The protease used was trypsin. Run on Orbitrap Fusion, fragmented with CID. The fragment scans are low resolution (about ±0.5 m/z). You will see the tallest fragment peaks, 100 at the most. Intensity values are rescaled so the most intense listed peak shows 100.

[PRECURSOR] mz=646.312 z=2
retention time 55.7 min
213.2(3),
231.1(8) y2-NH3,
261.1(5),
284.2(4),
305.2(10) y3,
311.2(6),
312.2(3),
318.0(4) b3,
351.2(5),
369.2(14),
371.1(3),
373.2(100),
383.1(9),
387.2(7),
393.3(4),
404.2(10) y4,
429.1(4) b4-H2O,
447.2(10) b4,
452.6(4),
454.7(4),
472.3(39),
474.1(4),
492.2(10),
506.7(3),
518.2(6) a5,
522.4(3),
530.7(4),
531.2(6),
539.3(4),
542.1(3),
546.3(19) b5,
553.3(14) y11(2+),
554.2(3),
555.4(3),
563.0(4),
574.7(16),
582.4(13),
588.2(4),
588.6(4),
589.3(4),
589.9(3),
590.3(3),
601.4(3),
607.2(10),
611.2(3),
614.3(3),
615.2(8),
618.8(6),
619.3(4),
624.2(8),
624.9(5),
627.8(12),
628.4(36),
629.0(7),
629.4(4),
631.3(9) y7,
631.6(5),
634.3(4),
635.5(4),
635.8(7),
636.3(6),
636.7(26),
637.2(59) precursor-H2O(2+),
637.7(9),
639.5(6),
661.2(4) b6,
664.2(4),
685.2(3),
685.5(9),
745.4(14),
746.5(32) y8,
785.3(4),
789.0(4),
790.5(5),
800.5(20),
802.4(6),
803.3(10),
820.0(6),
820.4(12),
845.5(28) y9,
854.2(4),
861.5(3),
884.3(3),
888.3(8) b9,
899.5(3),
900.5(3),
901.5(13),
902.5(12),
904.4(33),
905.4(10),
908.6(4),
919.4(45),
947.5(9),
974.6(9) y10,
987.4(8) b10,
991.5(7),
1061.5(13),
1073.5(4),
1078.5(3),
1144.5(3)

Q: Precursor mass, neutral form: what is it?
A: 1290.609 Da, i.e. (m/z − 1.00728) × 2.

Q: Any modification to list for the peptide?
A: Nope.

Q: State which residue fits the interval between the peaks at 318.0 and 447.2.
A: The interval measures 129.2 and matches glutamate (E), residue mass 129.0.

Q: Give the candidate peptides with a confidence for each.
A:
1) ADMEVDGAVVGTK (0.99)

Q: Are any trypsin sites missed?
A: Zero missed sites.

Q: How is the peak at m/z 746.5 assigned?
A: That's y8 at m/z 746.5, in other words the last 8 residues (DGAVVGTK), charge 1+.

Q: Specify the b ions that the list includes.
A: b3, b4, b5, b6, b9 and b10.